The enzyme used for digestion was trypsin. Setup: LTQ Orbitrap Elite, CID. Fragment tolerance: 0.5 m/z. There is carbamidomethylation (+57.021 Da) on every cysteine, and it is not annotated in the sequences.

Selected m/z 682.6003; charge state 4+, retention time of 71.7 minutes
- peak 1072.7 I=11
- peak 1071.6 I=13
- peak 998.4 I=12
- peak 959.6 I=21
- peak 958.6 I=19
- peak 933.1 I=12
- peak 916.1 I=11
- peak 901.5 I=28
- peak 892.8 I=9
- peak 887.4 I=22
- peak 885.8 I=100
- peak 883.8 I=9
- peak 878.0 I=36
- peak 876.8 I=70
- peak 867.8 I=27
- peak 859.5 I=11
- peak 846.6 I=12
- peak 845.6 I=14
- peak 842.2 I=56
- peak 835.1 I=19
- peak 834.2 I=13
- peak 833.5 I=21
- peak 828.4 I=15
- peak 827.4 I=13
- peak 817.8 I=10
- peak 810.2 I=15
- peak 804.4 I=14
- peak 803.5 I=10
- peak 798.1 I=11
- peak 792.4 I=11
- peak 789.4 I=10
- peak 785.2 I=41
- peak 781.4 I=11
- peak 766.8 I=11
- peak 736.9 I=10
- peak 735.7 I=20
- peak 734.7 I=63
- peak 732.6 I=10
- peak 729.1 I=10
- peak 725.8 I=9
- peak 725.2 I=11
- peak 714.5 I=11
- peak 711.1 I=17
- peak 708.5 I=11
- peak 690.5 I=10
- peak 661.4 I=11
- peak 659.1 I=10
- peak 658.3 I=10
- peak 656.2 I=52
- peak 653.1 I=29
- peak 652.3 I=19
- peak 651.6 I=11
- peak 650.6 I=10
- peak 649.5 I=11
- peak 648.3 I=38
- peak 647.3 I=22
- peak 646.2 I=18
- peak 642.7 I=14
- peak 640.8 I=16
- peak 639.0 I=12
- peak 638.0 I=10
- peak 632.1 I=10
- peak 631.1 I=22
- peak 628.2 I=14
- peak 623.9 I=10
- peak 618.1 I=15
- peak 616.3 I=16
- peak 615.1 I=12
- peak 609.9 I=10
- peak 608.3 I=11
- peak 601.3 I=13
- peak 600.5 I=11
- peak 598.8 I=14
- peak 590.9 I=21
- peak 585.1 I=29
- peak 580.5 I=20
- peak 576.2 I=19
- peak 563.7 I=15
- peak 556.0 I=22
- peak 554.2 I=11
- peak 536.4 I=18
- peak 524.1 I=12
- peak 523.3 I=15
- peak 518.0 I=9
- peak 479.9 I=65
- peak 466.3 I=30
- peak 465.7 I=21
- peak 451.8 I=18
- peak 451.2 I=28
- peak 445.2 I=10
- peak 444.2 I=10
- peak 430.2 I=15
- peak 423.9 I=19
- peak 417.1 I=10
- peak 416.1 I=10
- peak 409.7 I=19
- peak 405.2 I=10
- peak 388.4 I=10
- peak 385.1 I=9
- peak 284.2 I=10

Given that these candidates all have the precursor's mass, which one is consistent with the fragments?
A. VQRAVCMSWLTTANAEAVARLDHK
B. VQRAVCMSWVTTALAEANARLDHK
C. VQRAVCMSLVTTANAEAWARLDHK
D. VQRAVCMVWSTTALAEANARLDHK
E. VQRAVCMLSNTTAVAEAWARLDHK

Best fit: E
The counts of b and y ions that match are 13 for A, 9 for B, 17 for C, 9 for D and 23 for E.

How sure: confident
Matched peaks: 284.2 [y2], 648.3 [y11²⁺], 734.7 [y13²⁺], 785.2 [y14²⁺], 842.2 [y15²⁺], 885.8 [y16²⁺], 554.2 [b5], 958.6 [b8], 479.9 [b8²⁺], 876.8 [y23³⁺ or y16-H2O²⁺]